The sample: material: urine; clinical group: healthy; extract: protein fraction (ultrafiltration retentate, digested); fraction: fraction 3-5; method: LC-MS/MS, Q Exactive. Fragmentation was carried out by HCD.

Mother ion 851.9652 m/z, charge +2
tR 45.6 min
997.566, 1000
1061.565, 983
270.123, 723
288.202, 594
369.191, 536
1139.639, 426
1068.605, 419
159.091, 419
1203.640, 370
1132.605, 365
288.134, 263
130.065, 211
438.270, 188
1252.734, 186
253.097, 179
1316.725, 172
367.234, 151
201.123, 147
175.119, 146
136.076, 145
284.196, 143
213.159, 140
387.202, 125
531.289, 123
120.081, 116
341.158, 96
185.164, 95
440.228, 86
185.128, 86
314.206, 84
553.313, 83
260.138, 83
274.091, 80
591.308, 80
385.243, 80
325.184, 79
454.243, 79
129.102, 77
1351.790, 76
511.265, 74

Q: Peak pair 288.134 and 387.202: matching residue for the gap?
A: The gap is 99.068, which matches valine (V), residue mass 99.068.

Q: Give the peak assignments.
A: 159.091 = W immonium | 175.119 = y1 | 185.128 = int LA | 185.164 = int VL-CO | 201.123 = int TV | 213.159 = int VL | 260.138 = a2 | 270.123 = b2-H2O | 284.196 = int VLA | 288.134 = b2 | 288.202 = y2 | 314.206 = int TVL | 369.191 = b3-H2O | 385.243 = int TVLA | 387.202 = b3 | 531.289 = y9 2+ | 553.313 = b5-H2O | 591.308 = y5 | 997.566 = y9-CH4SO | 1061.565 = y9 | 1068.605 = y10-CH4SO | 1132.605 = y10 | 1139.639 = y11-CH4SO | 1203.640 = y11 | 1316.725 = y12 | 1351.790 = y13-CH4SO

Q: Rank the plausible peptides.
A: WTVLAAPLLM[Oxidation]STDLR
Confidence in the match: 99%

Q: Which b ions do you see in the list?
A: b2 and b3.